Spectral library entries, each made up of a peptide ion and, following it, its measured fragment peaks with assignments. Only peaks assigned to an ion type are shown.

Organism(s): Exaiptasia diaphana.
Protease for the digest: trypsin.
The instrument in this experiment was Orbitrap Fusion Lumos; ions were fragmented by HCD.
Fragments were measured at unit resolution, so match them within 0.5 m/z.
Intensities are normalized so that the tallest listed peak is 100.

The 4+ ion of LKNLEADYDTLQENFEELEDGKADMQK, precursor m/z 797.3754
(120.2, 46.4) (imm. F)
(136.1, 95.0) (imm. Y)
(242.1, 100.0) (b2)
(406.3, 24.2) (y3)
(582.5, 26.6) (b10++)
(592.4, 24.2) (y5)
(598.4, 25.9) (b5)
(669.6, 21.8) (b6)
(766.5, 22.9) (b7-H2O)
(770.5, 24.0) (y13++)
(777.3, 37.9) (y7)
(784.5, 25.2) (b7)
(827.6, 31.4) (y14++)
(892.6, 87.1) (y8)
(947.7, 95.7) (b8)
(948.6, 40.6) (b8 isotope)
(1003.6, 22.8) (y9-H2O or y17-H2O++)
(1021.5, 37.8) (y9)
(1022.5, 24.0) (y9 isotope)
(1062.6, 32.7) (b9)
(1063.7, 23.1) (b9 isotope)
(1134.6, 30.9) (y10)
(1135.6, 22.3) (y10 isotope)
(1145.6, 24.8) (b10-H2O)
(1146.7, 22.6) (b10-H2O isotope)
(1163.6, 34.5) (b10)
Confidence in the match: very high, 99%

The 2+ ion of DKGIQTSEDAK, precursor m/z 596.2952
(129.2, 100.0) (y1-H2O)
(147.1, 25.7) (y1)
(200.1, 6.2) (y2-H2O)
(218.2, 46.3) (y2)
(226.1, 40.5) (b2-H2O)
(244.2, 22.5) (b2)
(283.1, 6.8) (b3-H2O)
(301.2, 15.1) (b3)
(333.2, 10.9) (y3)
(414.3, 9.0) (b4)
(462.3, 7.6) (y4)
(525.4, 10.5) (b5-NH3)
(539.1, 31.1) (y10++)
(542.5, 16.1) (b5)
(549.3, 17.2) (y5)
(550.2, 6.6) (y5 isotope)
(632.3, 6.2) (y6-H2O)
(650.4, 29.6) (y6)
(651.3, 9.2) (y6 isotope)
(760.4, 11.1) (y7-H2O)
(761.4, 24.4) (y7-NH3)
(762.4, 6.9) (y7-NH3 isotope)
(778.4, 44.7) (y7)
(779.4, 10.8) (y7 isotope)
(859.4, 6.1) (b8)
(891.5, 14.1) (y8)
(892.5, 7.4) (y8 isotope)
(930.5, 6.6) (y9-H2O)
(931.5, 6.9) (y9-NH3)
(948.6, 92.8) (y9)
(949.6, 43.2) (y9 isotope)
(956.5, 7.1) (b9-H2O)
(974.5, 32.9) (b9)
(975.5, 12.6) (b9 isotope)
Confidence in the match: very high, 99%

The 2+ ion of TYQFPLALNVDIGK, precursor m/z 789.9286
(120.2, 40.6) (imm. F)
(129.2, 41.6) (y1-H2O)
(136.1, 36.4) (imm. Y)
(147.2, 16.6) (y1)
(204.2, 13.1) (y2)
(237.2, 51.9) (a2)
(265.2, 26.1) (b2)
(317.3, 10.8) (y3)
(393.2, 38.7) (b3)
(394.3, 9.7) (b3 isotope)
(432.3, 14.3) (y4)
(520.4, 18.4) (y10++)
(522.3, 10.5) (b4-H2O)
(531.3, 14.1) (y5)
(540.3, 15.7) (b4)
(645.5, 17.5) (y6)
(758.5, 20.0) (y7)
(759.6, 10.0) (y7 isotope)
(829.5, 21.6) (y8)
(934.5, 9.8) (b8)
(942.6, 14.1) (y9)
(1039.6, 100.0) (y10)
(1040.6, 40.0) (y10 isotope)
(1186.7, 24.8) (y11)
(1187.7, 14.0) (y11 isotope)
Confidence in the match: very high, 99%

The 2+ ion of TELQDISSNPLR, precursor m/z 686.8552
(175.2, 47.5) (y1)
(203.1, 41.3) (a2)
(213.2, 26.4) (b2-H2O)
(231.2, 87.6) (b2)
(288.1, 45.4) (y2)
(326.3, 23.1) (b3-H2O)
(344.2, 25.1) (b3)
(385.2, 27.1) (y3)
(499.4, 23.6) (y4)
(515.3, 36.8) (y9++)
(569.3, 21.7) (b5-H2O)
(586.3, 32.8) (y5)
(587.4, 33.4) (b5)
(673.4, 81.6) (y6)
(674.5, 42.3) (y6 isotope)
(786.6, 53.8) (y7)
(901.5, 100.0) (y8)
(902.5, 37.7) (y8 isotope)
(1012.5, 25.3) (y9-NH3)
(1029.6, 59.9) (y9)
(1030.6, 25.2) (y9 isotope)
(1142.6, 35.9) (y10)
Confidence in the match: very high, 99%

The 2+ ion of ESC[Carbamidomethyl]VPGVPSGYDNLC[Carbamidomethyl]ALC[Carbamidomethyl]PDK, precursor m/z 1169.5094
(129.1, 10.8) (y1-H2O)
(341.2, 31.6) (y3-H2O)
(359.2, 100.0) (y3)
(360.2, 9.3) (y3 isotope)
(377.1, 48.8) (b3)
(378.1, 5.9) (b3 isotope)
(448.2, 6.7) (a4)
(458.2, 7.4) (b4-H2O)
(476.2, 20.6) (b4)
(502.2, 6.4) (y4-NH3)
(519.2, 31.1) (y4)
(602.4, 6.7) (a6)
(612.3, 14.0) (b6-H2O)
(630.3, 17.0) (b6)
(631.1, 6.4) (b6 isotope)
(632.4, 13.3) (y5)
(701.4, 19.0) (a7)
(703.5, 15.5) (y6)
(704.5, 5.6) (y6 isotope)
(711.4, 7.3) (b7-H2O)
(729.4, 21.1) (b7)
(730.4, 13.0) (b7 isotope)
(805.5, 45.9) (y14++)
(863.4, 26.6) (y7)
(864.2, 7.2) (y7 isotope)
(932.3, 31.9) (y17++)
(958.5, 5.8) (y8-H2O)
(976.5, 7.8) (y8)
(977.4, 5.6) (y8 isotope)
(1073.5, 10.3) (y9-NH3)
(1090.6, 31.1) (y9)
(1091.6, 25.5) (y9 isotope)
(1160.5, 7.0) (precursor-H2O++)
(1205.6, 14.1) (y10)
(1344.7, 6.4) (b13-H2O)
(1425.7, 10.5) (y12)
(1609.8, 50.0) (y14)
(1610.8, 20.2) (y14 isotope)
(1862.8, 6.3) (y17)
(1863.9, 5.4) (y17 isotope)
Confidence in the match: very high, 99%